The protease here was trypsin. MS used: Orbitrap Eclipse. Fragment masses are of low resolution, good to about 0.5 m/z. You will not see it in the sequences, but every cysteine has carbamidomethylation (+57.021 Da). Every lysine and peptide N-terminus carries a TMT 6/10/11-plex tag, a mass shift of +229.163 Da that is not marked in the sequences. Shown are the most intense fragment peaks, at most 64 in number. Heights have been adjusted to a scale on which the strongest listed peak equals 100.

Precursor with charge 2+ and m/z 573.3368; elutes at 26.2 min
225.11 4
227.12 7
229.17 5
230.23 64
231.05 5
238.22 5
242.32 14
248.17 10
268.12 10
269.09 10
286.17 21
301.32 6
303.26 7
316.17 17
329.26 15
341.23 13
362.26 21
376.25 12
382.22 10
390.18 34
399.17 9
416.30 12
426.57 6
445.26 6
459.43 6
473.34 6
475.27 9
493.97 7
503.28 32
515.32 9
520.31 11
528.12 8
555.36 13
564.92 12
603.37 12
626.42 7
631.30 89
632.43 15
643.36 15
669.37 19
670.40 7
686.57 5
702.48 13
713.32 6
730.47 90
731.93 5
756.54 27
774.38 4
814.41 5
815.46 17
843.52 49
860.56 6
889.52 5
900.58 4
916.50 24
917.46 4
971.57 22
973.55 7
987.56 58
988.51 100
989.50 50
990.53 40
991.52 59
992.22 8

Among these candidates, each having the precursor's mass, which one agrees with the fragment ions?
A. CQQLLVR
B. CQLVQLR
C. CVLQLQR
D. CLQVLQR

Final answer: D, CLQVLQR. How many b and y ions match? 3 for A, 7 for B, 8 for C and 11 for D.

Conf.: near certain
Explained peaks: {"y(2)": 303.26, "y(3)": 416.30, "y(4)": 515.32, "y(5)": 643.36, "y(6)": 756.54, "b(1)": 390.18, "b(2)": 503.28, "b(3)": 631.30, "b(4)": 730.47, "b(5)": 843.52, "b(6)": 971.57, "y(2)-NH3": 286.17, "y(3)-NH3": 399.17, "y(5)-NH3": 626.42, "b(4)-NH3": 713.32, "a(1)": 362.26, "a(2)": 475.27, "a(3)": 603.37, "a(5)": 815.46, "b(3) 13C": 632.43}